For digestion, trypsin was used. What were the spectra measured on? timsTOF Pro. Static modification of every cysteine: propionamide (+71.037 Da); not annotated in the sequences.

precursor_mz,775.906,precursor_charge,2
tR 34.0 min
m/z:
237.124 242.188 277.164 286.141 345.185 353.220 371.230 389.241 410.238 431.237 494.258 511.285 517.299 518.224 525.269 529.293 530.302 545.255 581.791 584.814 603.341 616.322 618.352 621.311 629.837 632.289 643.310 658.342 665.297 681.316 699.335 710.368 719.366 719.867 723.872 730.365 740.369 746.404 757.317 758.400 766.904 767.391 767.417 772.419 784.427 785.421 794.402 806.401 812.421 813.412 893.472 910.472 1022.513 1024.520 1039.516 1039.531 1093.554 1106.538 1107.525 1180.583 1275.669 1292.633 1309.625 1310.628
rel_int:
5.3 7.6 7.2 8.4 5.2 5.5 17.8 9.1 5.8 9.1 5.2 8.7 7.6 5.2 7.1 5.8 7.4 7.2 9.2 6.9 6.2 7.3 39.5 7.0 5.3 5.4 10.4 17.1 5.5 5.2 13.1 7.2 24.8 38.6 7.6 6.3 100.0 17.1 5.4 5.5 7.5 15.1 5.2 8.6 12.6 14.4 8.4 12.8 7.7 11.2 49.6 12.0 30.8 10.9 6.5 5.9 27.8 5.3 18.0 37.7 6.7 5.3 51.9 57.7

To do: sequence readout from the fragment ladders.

The neutral mass is 1549.797 Da for the 2+ precursor at m/z 775.906.

y ions read from the C-terminal end; the starting point is water plus a proton (19.018):
y? 389.241: +370.223 = a gap that this step does not resolve
y? 517.299: +128.058 = Q
y? 618.352: +101.053 = T
y? 746.404: +128.052 = Q
y? 893.472: +147.068 = F
y? 1022.513: +129.041 = E
y? 1093.554: +71.041 = A
y? 1180.583: +87.029 = S
y? 1309.625: +129.042 = E
From: last y ion; to: whole peptide (MH+); difference: 241.18 = possibly K + L/I (order not shown)

b-ion ladder, read starting at the N-terminus, from a single proton (1.007):
b2 242.188: +241.181 = possibly K + L/I (order not shown)
b3 371.230: +129.042 = E
b5 529.293: +158.063 = possibly A + S, or G + T (order not shown)
b6 658.342: +129.049 = E
b? 1275.669: +617.327 = a gap that this step does not resolve
From the last b ion up to MH+ less water: 257.13 = possibly A + W, or E + K (order not shown)

From b 1275.669, y 389.241 and the neutral mass: 113.10 = L/I

Partial sequence: {241.181}ESAEFQTQL{257.13}. Leu and Ile weigh the same, so both are written L.

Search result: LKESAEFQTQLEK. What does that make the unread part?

LK weighs 241.179, for the gap of 241.181.
EK weighs 257.138, for the gap of 257.13.
Peptide mass: 1549.799 Da (calculated).

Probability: 99%
Ions assigned:
mz,ion
242.188,b2
353.220,b3-H2O
371.230,b3
389.241,y3
511.285,b5-H2O
517.299,y4
529.293,b5
581.791,b10++
618.352,y5
658.342,b6
710.368,y12-H2O++
719.366,y12++
719.867,y12++ M+1
746.404,y6
766.904,prec-H2O++
767.391,prec-NH3++
893.472,y7
1022.513,y8
1093.554,y9
1180.583,y10
1275.669,b11
1309.625,y11
1310.628,y11 M+1